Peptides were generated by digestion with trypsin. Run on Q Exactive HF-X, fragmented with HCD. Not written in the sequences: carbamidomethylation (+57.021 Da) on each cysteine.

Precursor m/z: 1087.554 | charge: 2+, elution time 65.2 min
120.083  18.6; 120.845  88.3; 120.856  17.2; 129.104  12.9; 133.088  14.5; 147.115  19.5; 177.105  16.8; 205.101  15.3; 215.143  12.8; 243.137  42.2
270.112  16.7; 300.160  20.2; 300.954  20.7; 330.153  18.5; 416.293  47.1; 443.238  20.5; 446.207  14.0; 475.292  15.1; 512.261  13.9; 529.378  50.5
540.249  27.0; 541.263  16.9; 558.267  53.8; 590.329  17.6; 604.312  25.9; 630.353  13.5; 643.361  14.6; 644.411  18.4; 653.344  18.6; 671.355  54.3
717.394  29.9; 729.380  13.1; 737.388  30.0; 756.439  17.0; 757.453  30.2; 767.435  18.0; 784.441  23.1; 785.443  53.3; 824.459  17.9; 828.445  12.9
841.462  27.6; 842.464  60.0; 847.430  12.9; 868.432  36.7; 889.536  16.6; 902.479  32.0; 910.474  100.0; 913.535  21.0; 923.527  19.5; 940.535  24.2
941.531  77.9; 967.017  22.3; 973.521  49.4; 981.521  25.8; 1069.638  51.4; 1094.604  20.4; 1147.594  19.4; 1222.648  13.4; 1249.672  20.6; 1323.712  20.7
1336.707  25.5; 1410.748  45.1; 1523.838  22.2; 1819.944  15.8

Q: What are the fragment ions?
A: 147.115 is y1 +K | 475.292 is y4 +SIQ | 737.388 is y6 +FD | 868.432 is y7 +M | 981.521 is y8 +L | 1094.604 is y9 +L | 1323.712 is y11 +TQ | 1410.748 is y12 +S | 1523.838 is y13 +L | 205.101 is b2 +GF | 129.104 is y1-H2O | 177.105 is a2 | 120.083 is immonium F

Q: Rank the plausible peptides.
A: GFEGMELSTQLLMFDSIQK (90%)
Another precursor seems to contribute: LEIPGDTLSYIAGQIDSNIR (2+), giving 243.137 is b2 | 604.312 is y5 | 717.394 is y6 | 902.479 is y8 | 973.521 is y9 | 1249.672 is y11 | 1336.707 is y12 | 1819.944 is y17